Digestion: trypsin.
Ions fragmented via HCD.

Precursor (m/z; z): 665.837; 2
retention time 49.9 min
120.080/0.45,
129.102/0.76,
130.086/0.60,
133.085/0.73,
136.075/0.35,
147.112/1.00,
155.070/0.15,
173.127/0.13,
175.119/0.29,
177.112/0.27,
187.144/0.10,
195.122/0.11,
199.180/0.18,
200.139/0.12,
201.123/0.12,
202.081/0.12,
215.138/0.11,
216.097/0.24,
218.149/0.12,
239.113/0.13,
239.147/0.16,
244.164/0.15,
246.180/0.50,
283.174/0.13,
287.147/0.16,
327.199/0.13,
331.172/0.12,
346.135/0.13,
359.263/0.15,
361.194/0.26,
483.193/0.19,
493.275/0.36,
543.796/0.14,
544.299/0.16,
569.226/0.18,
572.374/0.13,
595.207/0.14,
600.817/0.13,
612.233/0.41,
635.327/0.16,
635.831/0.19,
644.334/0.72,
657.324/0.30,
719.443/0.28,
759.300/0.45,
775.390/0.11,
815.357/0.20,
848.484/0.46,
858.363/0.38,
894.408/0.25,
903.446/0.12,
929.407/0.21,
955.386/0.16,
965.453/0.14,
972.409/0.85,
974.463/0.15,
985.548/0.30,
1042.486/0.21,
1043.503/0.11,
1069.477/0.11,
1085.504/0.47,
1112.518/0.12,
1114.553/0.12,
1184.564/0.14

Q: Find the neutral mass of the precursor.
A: 1329.659 Da; that is (m/z − 1.00728) times 2.

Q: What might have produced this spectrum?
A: [Carbamyl]-SNTHEFVNLVK
Confidence in the match: 99%

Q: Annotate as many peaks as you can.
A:
  147.112 y1
  972.409 b8
  129.102 y1-H2O
  130.086 y1-NH3
  246.180 y2
  1085.504 b9
  848.484 y7
  120.080 Imm-F
  759.300 b6
  612.233 b5
  858.363 b7
  493.275 y8++
  657.324 precursor-NH3++
  985.548 y8
  719.443 y6
  216.097 internal NT
  483.193 b4
  544.299 y9++ isotope
  955.386 b8-NH3
  359.263 y3
  543.796 y9++
  1184.564 b10
  595.207 b5-NH3
  600.817 y10++
  239.113 internal TH
  572.374 y5
  327.199 internal VNL
  346.135 b3

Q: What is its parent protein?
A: Vacuolar protein sorting-associated protein 26A (VPS26A, O75436), residues 83 to 93.

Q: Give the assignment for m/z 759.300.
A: The signal at m/z 759.300 is annotated b6: the first 6 residues (SNTHEF), charge 1+.